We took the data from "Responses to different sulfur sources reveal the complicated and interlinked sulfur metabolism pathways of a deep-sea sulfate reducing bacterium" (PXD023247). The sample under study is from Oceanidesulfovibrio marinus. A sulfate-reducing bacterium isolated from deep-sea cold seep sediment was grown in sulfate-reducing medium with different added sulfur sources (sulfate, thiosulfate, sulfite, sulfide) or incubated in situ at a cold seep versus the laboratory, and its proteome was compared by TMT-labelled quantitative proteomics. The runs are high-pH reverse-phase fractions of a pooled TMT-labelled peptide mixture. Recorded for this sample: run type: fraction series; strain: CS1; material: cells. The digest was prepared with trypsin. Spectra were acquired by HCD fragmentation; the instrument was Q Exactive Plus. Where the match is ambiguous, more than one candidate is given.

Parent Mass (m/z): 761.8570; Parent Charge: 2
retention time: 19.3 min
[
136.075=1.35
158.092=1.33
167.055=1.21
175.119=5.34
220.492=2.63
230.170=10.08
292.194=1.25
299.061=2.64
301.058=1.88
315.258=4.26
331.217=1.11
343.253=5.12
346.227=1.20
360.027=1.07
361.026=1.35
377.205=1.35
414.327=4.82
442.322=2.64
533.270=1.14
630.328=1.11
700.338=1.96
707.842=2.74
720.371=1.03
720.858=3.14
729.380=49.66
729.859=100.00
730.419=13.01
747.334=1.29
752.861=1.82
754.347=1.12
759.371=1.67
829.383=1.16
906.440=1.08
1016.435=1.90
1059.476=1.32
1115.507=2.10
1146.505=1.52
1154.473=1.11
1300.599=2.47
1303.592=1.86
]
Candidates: {"(tmt)-M(ox)STEEFYGTGR": 0.90}
Elemental formula: C62[13C]4H100N15[15N]O23S
Calculated monoisotopic mass: 1521.6972 Da
Intensity explained: 53%
Cleavages seen: 5 of 10
Organism: Oceanidesulfovibrio marinus
Stretches of unproven order: T3-E4, F6-G10
Peaks accounted for: immonium Y (136.075); y1-NH3 (158.092); y1 (175.119); tag ion (230.170); b1 (377.205); b4-CH4SO (630.328); y6 (700.338); parent-CH4SO++ (729.859); b5-CH4SO (759.371); y7 (829.383); b6-CH4SO (906.440); y9 (1059.476); y10 (1146.505)